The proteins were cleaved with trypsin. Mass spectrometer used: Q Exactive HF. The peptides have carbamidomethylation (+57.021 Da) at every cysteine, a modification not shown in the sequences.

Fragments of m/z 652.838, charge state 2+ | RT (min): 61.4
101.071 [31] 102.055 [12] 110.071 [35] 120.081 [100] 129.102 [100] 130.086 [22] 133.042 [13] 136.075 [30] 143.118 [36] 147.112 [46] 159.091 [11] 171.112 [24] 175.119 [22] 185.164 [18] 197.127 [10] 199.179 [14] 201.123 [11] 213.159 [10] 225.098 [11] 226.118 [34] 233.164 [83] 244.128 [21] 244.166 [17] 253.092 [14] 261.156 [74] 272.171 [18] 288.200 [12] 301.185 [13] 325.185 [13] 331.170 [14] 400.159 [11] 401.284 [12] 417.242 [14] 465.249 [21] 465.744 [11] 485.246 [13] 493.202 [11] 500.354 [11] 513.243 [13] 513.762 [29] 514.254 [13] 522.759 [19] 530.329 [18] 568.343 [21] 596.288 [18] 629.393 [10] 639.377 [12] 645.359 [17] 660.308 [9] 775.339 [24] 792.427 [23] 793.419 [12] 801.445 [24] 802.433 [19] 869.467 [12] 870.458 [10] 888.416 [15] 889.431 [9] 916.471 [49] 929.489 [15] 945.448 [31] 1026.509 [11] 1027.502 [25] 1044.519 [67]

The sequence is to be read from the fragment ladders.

Precursor m/z 652.838 at 2+ works out to 1303.661 Da neutral mass.

y fragments, read from the C-terminus, starting with one water and one proton (19.018):
y1 147.112: +128.094 = K
y 417.242: +270.130 = a gap that may be N + R (this step gives no order)
y 530.329: +113.087 = L/I
y 645.359: +115.030 = D
y 792.427: +147.068 = F
y 929.489: +137.062 = H
What remains between the final y ion and the whole peptide (MH+)? 375.18 = an unassigned stretch

b series from the N-terminal end, starting value H+ (1.007):
b2 261.156: +260.149 = a gap that may be F + L/I (this step gives no order)
b4 513.243: +252.087 = a gap that may be D + H (this step gives no order)
b5 660.308: +147.065 = F
b6 775.339: +115.031 = D
b7 888.416: +113.077 = L/I
b8 945.448: +57.032 = G
b9 1044.519: +99.071 = V
Subtract the last b ion from the whole peptide (MH+, less water): 242.14 = a gap that may be E + L/I, or K + N (this step gives no order)

From b 261.156, y 929.489 and the neutral mass: 115.03 = D
From b 1044.519, y 147.112 and the neutral mass: 114.04 = N

Result: [260.149]DHFDLGVNK, incomplete where a mass is shown. Read L as L or I.

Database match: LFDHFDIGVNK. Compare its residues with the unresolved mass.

Gap 260.149 -> LF (260.152)
Whole peptide: calculated 1303.656 Da, measured 1303.661.

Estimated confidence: 99%
Marked peaks: imm(H) at 110.07 | imm(F) at 120.08 | y1-H2O at 129.10 | y1-NH3 at 130.09 | internal-IG-CO at 143.12 | y1 at 147.11 | internal-IG at 171.11 | internal-DH-CO at 225.10 | a2 at 233.16 | y2-NH3 at 244.13 | internal-DH at 253.09 | b2 at 261.16 | internal-FDH at 400.16 | y4 at 417.24 | y8++ at 465.25 | a4 at 485.25 | b4 at 513.24 | b9-H2O++ at 513.76 | y9-NH3++ at 514.25 | b9++ at 522.76 | y5 at 530.33 | y10++ at 596.29 | y6 at 645.36 | b5 at 660.31 | b6 at 775.34 | y7 at 792.43 | b7 at 888.42 | y8 at 929.49 | b8 at 945.45 | b9-H2O at 1026.51 | y9-NH3 at 1027.50 | b9 at 1044.52